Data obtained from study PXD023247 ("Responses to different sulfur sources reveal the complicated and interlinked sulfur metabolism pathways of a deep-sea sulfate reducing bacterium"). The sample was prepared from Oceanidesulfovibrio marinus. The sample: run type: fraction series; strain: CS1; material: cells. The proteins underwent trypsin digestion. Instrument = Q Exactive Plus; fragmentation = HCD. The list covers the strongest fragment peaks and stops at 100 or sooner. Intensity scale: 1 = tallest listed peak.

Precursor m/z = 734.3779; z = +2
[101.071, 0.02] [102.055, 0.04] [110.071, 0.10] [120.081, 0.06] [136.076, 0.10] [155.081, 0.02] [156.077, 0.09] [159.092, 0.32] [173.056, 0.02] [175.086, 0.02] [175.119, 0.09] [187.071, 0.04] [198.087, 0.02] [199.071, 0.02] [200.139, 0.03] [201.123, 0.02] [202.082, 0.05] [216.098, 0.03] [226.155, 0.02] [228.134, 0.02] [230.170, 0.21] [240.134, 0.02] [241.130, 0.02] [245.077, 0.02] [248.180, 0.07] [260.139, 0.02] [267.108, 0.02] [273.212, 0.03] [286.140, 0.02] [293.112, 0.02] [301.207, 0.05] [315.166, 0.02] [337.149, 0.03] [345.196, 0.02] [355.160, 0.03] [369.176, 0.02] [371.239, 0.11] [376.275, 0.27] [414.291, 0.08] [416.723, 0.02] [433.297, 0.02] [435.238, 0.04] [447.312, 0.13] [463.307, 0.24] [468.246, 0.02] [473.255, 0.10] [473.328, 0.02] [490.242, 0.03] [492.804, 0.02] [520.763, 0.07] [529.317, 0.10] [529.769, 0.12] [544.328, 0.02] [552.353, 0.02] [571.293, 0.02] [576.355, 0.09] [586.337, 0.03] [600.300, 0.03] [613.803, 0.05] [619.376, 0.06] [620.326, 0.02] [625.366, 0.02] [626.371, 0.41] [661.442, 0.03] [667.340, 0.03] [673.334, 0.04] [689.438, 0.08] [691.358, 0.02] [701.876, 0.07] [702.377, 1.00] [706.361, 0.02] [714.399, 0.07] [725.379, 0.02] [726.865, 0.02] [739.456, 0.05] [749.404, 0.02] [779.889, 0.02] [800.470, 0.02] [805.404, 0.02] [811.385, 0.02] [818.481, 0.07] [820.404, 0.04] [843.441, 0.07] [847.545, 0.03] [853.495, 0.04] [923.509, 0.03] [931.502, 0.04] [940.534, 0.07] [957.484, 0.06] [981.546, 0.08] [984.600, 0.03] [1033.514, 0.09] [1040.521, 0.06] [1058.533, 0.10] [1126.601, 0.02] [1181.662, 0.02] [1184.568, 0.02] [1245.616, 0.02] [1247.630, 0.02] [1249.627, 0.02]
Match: (tmt)-AGDFANLDLM(ox)R
Conf.: 90%
Alternative assignments: nothing close
Modified residues: a TMT 6/10/11-plex tag on the N-terminus and oxidation on M10
Elemental formula: C60[13C]4H103N16[15N]O20S
Calculated mass: 1466.7391 Da
Intensity explained: 30%
Bond coverage: 7 of 10
Protein: Adenylosuccinate synthetase (purA, A0ABX6NJT5)
Organism: Oceanidesulfovibrio marinus
Residues whose order the peaks leave open: G2-D3, L7-D8, L9-M10
Marked peaks:
| m/z | ion |
|---|---|
| 120.081 | Imm-F |
| 175.119 | y1 |
| 230.170 | whole tag |
| 273.212 | a1 |
| 301.207 | b1 |
| 371.239 | y3-CH4SO |
| 435.238 | y3 |
| 473.255 | b3 |
| 620.326 | b4 |
| 691.358 | b5 |
| 702.377 | prec-CH4SO++ |
| 805.404 | b6 |
| 931.502 | y8-CH4SO |
| 1033.514 | b8 |